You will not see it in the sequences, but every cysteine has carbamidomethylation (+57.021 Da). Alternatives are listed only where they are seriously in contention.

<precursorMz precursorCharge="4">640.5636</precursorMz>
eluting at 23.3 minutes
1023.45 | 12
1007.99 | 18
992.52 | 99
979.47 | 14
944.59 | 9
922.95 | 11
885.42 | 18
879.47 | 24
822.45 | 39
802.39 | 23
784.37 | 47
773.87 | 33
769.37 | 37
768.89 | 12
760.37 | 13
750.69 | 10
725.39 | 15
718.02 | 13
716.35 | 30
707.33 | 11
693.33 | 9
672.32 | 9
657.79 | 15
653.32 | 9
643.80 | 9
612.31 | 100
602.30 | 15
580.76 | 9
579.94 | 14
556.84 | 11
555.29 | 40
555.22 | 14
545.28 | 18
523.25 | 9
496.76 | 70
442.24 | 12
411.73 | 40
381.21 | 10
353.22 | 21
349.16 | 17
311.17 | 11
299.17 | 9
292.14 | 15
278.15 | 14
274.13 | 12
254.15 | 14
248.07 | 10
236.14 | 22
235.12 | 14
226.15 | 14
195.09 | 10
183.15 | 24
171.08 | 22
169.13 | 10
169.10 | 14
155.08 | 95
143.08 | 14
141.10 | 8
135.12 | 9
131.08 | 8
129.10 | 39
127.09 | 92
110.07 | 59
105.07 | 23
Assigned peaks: y4 = 442.24, y5 +P[Oxidation] = 555.29, y5++ = 278.15, y6 +G = 612.31, y7 +I = 725.39, y8 +P = 822.45, y8++ = 411.73, y9 +G = 879.47, y10 +P[Oxidation] = 992.52, y10++ = 496.76, y15++ = 716.35, y16++ +D = 773.87, y19++ +P[Oxidation]GK = 922.95, y20++ +P[Oxidation] = 979.47, y20+++ = 653.32, y21++ +G = 1007.99, y21+++ = 672.32, y22+++ +H = 718.02, y24+++ +GP = 769.37, y25+++ +V = 802.39, b2 +GP = 155.08, b3 +V = 254.15, b4 +G = 311.17, b6 +PH = 545.28, b7 +G = 602.30, b10 +P[Oxidation]P[Oxidation]G = 885.42, b17++ = 784.37, b17+++ = 523.25, b19+++ +P[Oxidation]G = 579.94, b3-H2O = 236.14, a2 = 127.09, a3 = 226.15, int GP[Oxidation]-CO = 143.08, int GP[Oxidation] = 171.08, int HG = 195.09, int PH = 235.12, int GPH = 292.14, int P[Oxidation]GK = 299.17, int GPHG = 349.16, int P[Oxidation]GPI = 381.21, imm(H) = 110.07
Interpretation: GPVGPHGP[Oxidation]P[Oxidation]GKDGTSGHP[Oxidation]GPIGP[Oxidation]P[Oxidation]GPR
How sure: more likely than not
Not ruled out: GPVGPHGP[Oxidation]P[Oxidation]GKDGTSGHP[Oxidation]GPIGPP[Oxidation]GP[Oxidation]R [less likely]
Precursor neutral mass: 2558.225 Da

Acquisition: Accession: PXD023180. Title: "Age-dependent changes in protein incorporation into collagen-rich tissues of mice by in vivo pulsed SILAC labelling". organism=Mus musculus. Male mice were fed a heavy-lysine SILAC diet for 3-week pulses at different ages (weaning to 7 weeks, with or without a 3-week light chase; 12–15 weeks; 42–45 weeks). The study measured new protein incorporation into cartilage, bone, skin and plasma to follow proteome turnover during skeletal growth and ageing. Recorded for this sample: treatment: pulsed SILAC heavy lysine diet. Proteins were subjected to digestion with trypsin. Ions fragmented via HCD.